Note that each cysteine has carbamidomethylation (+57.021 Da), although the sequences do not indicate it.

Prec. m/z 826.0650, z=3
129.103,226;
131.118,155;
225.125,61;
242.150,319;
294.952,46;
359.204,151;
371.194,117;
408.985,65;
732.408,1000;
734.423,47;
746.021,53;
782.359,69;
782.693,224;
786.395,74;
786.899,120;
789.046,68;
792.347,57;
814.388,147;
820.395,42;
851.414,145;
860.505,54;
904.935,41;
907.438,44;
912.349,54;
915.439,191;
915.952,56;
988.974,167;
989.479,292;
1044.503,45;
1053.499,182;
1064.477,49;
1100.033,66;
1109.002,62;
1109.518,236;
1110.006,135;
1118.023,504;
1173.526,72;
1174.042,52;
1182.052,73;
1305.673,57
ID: IQEEFEEHEENTTKPYLPSR
Certainty: high, 99%
PTMs: none; Precursor error: +7.2 ppm; Matched intensity: 68%; Backbone bonds with an ion: 10 of 19; Order not shown by the fragments: H8-E9, E10-T13, P15-L17, P18-R20
Assignments: 225.125 -> b2-NH3; 242.150 -> b2; 359.204 -> y3; 371.194 -> b3; 732.408 -> y6; 786.395 -> y13(2+); 786.899 -> y13(2+) iso1; 820.395 -> prec-NH3(3+); 860.505 -> y7; 915.439 -> y15(2+); 988.974 -> y16(2+); 989.479 -> y16(2+) iso1; 1044.503 -> y17-H2O(2+); 1053.499 -> y17(2+); 1109.002 -> y18-H2O(2+); 1109.518 -> y18-NH3(2+); 1118.023 -> y18(2+); 1173.526 -> y19-NH3(2+); 1182.052 -> y19(2+); 1305.673 -> y11

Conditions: organism=Homo sapiens. The protein sample was treated with trypsin for digestion. Fragmentation by HCD.